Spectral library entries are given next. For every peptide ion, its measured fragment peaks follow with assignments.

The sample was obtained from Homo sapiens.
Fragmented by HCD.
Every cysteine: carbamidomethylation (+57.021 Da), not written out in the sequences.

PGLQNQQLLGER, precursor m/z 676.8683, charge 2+
mz=127.087 int=7 a_2,
mz=129.102 int=3,
mz=136.076 int=12,
mz=143.118 int=3,
mz=155.082 int=72 b_2,
mz=175.119 int=37 y_1,
mz=240.171 int=10 a_3,
mz=242.151 int=8 LQ internal,
mz=268.166 int=43 b_3,
mz=268.192 int=3,
mz=285.193 int=12,
mz=299.172 int=4 GLQ internal,
mz=304.161 int=8 y_2,
mz=326.145 int=3,
mz=344.157 int=3 y_3-NH3,
mz=348.119 int=3,
mz=351.203 int=14,
mz=361.183 int=94 y_3,
mz=368.230 int=10 a_4,
mz=371.167 int=3 QNQ internal,
mz=378.213 int=3 b_4-H2O,
mz=379.199 int=3 b_4-NH3,
mz=396.225 int=43 b_4,
mz=457.243 int=3 y_4-NH3,
mz=465.245 int=8,
mz=474.269 int=56 y_4,
mz=484.252 int=3 LQNQ internal,
mz=493.241 int=21 b_5-NH3,
mz=494.251 int=4,
mz=510.267 int=21 b_5,
mz=527.287 int=2,
mz=534.287 int=11 y_9-H2O++,
mz=543.290 int=3 y_9++,
mz=587.352 int=46 y_5,
mz=597.336 int=3,
mz=599.833 int=8 y_10++,
mz=604.271 int=3,
mz=608.305 int=4,
mz=620.320 int=3 b_6-H2O,
mz=621.304 int=15 b_6-NH3,
mz=638.329 int=8 b_6,
mz=659.845 int=4,
mz=660.336 int=3,
mz=667.860 int=11 prec-H2O++,
mz=668.357 int=52 prec-NH3++,
mz=698.388 int=9 y_6-NH3,
mz=715.409 int=57 y_6,
mz=749.364 int=11 b_7-NH3,
mz=765.395 int=3,
mz=766.388 int=10 b_7,
mz=826.448 int=11 y_7-NH3,
mz=843.469 int=42 y_7,
mz=862.449 int=7 b_8-NH3,
mz=879.474 int=12 b_8,
mz=940.492 int=12 y_8-NH3,
mz=957.513 int=100 y_8,
mz=975.541 int=8,
mz=992.550 int=10 b_9,
mz=1068.550 int=24 y_9-NH3,
mz=1085.572 int=60 y_9,
mz=1096.544 int=4,
mz=1176.060 int=2,
mz=1198.651 int=16 y_10,
mz=1255.677 int=43 y_11
Chance of being right: 99%

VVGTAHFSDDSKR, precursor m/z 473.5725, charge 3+
mz=110.072 int=22 immonium H,
mz=110.078 int=1,
mz=120.081 int=2 immonium F,
mz=122.072 int=2,
mz=129.103 int=11,
mz=141.066 int=2,
mz=150.066 int=3,
mz=155.093 int=1,
mz=171.149 int=100 a_2,
mz=173.128 int=1,
mz=175.119 int=36 y_1,
mz=181.109 int=4 AH-CO internal,
mz=183.113 int=2,
mz=192.077 int=3,
mz=199.144 int=21 b_2,
mz=201.123 int=11,
mz=209.104 int=13 AH internal,
mz=212.102 int=2,
mz=212.120 int=2,
mz=216.133 int=2 SK internal,
mz=223.976 int=1,
mz=229.119 int=3,
mz=240.134 int=3,
mz=257.140 int=7 HF-CO internal,
mz=285.134 int=10 HF internal,
mz=301.685 int=2,
mz=303.214 int=2 y_2,
mz=321.168 int=11,
mz=339.178 int=16,
mz=349.161 int=2,
mz=352.986 int=2,
mz=367.172 int=19 GTAH internal,
mz=390.246 int=37 y_3,
mz=414.715 int=2,
mz=427.696 int=2,
mz=468.237 int=2,
mz=486.246 int=9,
mz=496.233 int=36 y_8++,
mz=505.274 int=26 y_4,
mz=514.242 int=10,
mz=531.753 int=10 y_9++,
mz=574.276 int=2,
mz=592.766 int=2,
mz=593.277 int=3,
mz=601.782 int=17 y_11-H2O++,
mz=602.288 int=17 y_5-H2O,
mz=610.786 int=43 y_11++,
mz=611.287 int=46 y_11++ isotope,
mz=620.296 int=6 y_5,
mz=660.320 int=9 y_12++,
mz=660.821 int=10 y_12++ isotope,
mz=707.331 int=50 y_6,
mz=717.396 int=15,
mz=817.357 int=3,
mz=831.330 int=6,
mz=836.390 int=4 y_7-H2O,
mz=846.438 int=4,
mz=854.401 int=67 y_7,
mz=991.461 int=11 y_8,
mz=1062.511 int=2
Chance of being right: 99%